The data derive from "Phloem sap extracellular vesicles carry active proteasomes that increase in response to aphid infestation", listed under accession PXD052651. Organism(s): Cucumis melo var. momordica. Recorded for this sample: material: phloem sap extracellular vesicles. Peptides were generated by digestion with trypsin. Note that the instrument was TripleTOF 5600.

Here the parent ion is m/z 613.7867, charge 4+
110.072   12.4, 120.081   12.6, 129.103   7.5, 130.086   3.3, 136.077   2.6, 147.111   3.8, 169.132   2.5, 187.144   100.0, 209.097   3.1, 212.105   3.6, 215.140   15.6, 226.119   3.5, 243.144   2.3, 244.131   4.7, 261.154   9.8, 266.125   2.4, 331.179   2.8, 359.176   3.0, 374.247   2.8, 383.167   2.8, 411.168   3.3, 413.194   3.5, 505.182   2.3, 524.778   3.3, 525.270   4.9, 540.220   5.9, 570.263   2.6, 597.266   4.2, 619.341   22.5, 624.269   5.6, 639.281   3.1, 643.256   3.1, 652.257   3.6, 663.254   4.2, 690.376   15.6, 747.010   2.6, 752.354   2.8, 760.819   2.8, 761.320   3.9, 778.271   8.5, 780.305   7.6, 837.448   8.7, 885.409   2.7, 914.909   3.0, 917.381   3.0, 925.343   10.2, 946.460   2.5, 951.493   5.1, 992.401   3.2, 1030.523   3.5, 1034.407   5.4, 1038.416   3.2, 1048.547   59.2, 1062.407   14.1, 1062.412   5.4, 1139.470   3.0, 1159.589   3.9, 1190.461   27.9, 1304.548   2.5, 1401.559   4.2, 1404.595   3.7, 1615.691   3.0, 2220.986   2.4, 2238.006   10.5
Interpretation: TLDSAHHDDFHQPNFAGTSINK (almost certain, 99%)
Molecular formula: C106H154N32O36
Error: -1.1 ppm
Explained intensity: 67%
Bond coverage: 11 of 21
Protein match: Phospholipase D (E5676_scaffold655G001730, A0A5D3E0E7)
Location: 374-395
Taxon: Cucumis melo
Peak labels: 110.072 Imm-H, 120.081 Imm-F, 129.103 y1-H2O+, 130.086 y1-NH3+, 147.111 y1+, 187.144 a2+, 212.105 int(PN), 215.140 b2+, 226.119 int(QP), 243.144 y2-H2O+, 244.131 y2-NH3+, 261.154 y2+, 266.125 int(HQ), 374.247 y3+, 413.194 int(FHQ), 505.182 int(HHDD), 524.778 y10++, 619.341 y6+, 690.376 y7+, 837.448 y8+, 951.493 y9+, 992.401 b9+, 1030.523 y10-H2O+, 1048.547 y10+, 1139.470 b10+, 1159.589 y11-NH3+, 1404.595 b12+, 1615.691 b14+, 2220.986 y20-NH3+, 2238.006 y20+